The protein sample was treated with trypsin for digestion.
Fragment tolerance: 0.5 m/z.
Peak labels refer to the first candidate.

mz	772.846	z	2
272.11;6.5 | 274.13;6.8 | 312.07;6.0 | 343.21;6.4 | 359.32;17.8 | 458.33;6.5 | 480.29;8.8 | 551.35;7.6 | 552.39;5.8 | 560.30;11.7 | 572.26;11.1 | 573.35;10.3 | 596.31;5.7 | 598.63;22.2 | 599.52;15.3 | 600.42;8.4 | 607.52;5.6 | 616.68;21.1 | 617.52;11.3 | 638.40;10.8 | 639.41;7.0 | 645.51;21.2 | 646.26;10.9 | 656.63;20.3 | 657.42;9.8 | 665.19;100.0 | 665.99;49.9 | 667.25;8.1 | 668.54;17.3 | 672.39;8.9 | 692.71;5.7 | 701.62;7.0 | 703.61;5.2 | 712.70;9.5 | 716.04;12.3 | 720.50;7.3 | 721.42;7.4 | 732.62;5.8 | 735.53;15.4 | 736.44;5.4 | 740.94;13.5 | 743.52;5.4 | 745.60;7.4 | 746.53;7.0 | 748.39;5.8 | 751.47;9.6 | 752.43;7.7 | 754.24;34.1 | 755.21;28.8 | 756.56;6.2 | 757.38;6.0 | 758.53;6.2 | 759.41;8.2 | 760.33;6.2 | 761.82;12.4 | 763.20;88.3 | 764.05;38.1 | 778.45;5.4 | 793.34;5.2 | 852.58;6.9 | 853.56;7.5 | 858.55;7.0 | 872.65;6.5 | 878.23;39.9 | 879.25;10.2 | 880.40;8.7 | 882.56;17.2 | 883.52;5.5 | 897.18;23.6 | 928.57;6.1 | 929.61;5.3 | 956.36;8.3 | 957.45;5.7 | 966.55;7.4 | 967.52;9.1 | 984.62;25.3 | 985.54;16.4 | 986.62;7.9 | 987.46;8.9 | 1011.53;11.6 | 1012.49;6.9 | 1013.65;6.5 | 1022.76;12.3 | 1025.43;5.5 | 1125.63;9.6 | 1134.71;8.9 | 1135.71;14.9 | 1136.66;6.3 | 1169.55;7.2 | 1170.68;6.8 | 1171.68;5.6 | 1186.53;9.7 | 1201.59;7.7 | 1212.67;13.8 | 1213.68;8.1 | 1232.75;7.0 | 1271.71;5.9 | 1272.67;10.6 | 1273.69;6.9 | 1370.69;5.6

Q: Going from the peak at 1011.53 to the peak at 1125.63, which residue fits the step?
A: The interval measures 114.10 and matches asparagine (N), residue mass 114.04.

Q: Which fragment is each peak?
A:
| m/z | ion |
|---|---|
| 359.32 | y3 |
| 458.33 | y4 |
| 572.26 | y5 |
| 646.26 | b7-NH3 |
| 672.39 | y11 2+ |
| 735.53 | y6 |
| 736.44 | y6 M+1 |
| 793.34 | b8-NH3 |
| 882.56 | y7 |
| 883.52 | y7 M+1 |
| 956.36 | b9-NH3 |
| 957.45 | b9-NH3 M+1 |
| 1011.53 | y8 |
| 1012.49 | y8 M+1 |
| 1125.63 | y9 |
| 1169.55 | b11-NH3 |
| 1186.53 | b11 |
| 1212.67 | y10 |
| 1213.68 | y10 M+1 |
| 1370.69 | b13 |

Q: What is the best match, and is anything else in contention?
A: SGGMSNEM[+15.9949]YNVLAR
Certainty: near certain, 99%

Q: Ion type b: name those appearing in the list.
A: b11 and b13.

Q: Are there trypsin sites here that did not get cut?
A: Zero.

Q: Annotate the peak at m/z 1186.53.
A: What appears at m/z 1186.53 is b11, namely the first 11 residues (SGGMSNEMYNV), charge 1+.